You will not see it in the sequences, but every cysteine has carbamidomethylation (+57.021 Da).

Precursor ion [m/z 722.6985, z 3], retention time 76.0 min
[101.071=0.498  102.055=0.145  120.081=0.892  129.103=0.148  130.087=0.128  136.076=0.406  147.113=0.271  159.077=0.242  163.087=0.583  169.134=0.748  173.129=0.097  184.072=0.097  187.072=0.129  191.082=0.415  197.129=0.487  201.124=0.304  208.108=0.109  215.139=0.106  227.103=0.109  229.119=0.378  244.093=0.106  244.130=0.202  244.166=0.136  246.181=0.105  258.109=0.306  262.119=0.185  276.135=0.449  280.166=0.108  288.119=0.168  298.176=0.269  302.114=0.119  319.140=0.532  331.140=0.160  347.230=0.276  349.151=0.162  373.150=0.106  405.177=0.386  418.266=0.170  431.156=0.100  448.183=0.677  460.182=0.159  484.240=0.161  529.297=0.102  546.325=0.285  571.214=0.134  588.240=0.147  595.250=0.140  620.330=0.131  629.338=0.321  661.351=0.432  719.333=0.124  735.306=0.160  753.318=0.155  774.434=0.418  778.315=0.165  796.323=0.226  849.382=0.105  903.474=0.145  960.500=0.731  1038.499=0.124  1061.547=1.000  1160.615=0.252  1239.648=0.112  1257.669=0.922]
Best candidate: [Carbamyl]-FQEFNSLPVTGELDQATVK (90%)
Mods: carbamylation on the N-terminus; Elemental formula: C96H148N24O33; Share of listed intensity explained: 83%; Backbone bonds with an ion: 17 of 18; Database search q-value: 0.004
Assigned peaks: 147.113 is y1 | 246.181 is y2 | 347.230 is y3 | 418.266 is y4 | 546.325 is y5 | 661.351 is y6 | 774.434 is y7 | 903.474 is y8 | 960.500 is y9 | 1061.547 is y10 | 1160.615 is y11 | 1257.669 is y12 | 629.338 is y12(2+) | 191.082 is b1 | 319.140 is b2 | 448.183 is b3 | 595.250 is b4 | 796.323 is b6 | 129.103 is y1-H2O | 130.087 is y1-NH3 | 201.124 is y4-NH3(2+) | 529.297 is y5-NH3 | 1239.648 is y12-H2O | 620.330 is y12-H2O(2+) | 302.114 is b2-NH3 | 431.156 is b3-NH3 | 778.315 is b6-H2O | 163.087 is a1 | 159.077 is internal-TG | 169.134 is internal-PV-CO | 187.072 is internal-GE | 197.129 is internal-PV | 229.119 is internal-LD | 244.093 is internal-DQ | 258.109 is internal-QE | 262.119 is internal-FN | 280.166 is internal-SLP-H2O | 288.119 is internal-TGE | 298.176 is internal-SLP | 331.140 is internal-FNS-H2O | 349.151 is internal-FNS | 405.177 is internal-QEF | 484.240 is internal-PVTGE | 101.071 is Q immonium | 102.055 is E immonium | 120.081 is F immonium

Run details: The sample was sourced from Actinia fragacea. Sample details: extract: SDT buffer protein extract, trypsin digest. Proteins were digested with trypsin. Spectra from Q Exactive HF, fragmentation method HCD.